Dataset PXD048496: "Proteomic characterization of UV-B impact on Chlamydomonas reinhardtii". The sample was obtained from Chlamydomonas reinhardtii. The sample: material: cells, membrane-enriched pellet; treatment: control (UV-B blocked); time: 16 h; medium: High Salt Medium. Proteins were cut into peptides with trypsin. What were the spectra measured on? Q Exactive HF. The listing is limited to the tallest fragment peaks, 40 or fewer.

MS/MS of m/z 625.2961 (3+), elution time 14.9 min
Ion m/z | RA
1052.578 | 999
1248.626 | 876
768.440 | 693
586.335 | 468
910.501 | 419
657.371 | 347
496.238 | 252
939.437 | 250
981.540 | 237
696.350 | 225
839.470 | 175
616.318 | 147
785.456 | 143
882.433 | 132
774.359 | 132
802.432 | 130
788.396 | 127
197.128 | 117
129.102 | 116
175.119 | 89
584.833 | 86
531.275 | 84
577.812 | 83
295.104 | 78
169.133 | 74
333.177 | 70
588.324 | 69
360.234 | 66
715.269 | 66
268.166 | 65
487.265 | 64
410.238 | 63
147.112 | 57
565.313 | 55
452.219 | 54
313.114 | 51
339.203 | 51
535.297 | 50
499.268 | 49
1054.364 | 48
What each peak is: [(175.119, "y1"), (360.234, "y3"), (586.335, "y5"), (657.371, "y6"), (785.456, "y7"), (531.275, "y9++"), (616.318, "y11++"), (696.350, "y12++"), (768.440, "y7-NH3"), (197.128, "a2")]
Suggested sequence: (-17.03)-QLEEC(+57.02)GLM(+15.99)EKAPEKGR
Confidence: 99%
Modified residues: cyclisation to pyroglutamate on the N-terminus, carbamidomethylation on C5 and oxidation on M8
Molecular formula: C77H128N22O28S2
Calculated monoisotopic mass: 1872.8710 Da
Precursor error: -2.4 ppm
Intensity explained: 32%
From protein: Small ribosomal subunit protein eS19 (CHLRE_02g106600v5, A8I403)
Protein's organism: Chlamydomonas reinhardtii
Measured neutral mass: 1872.866 Da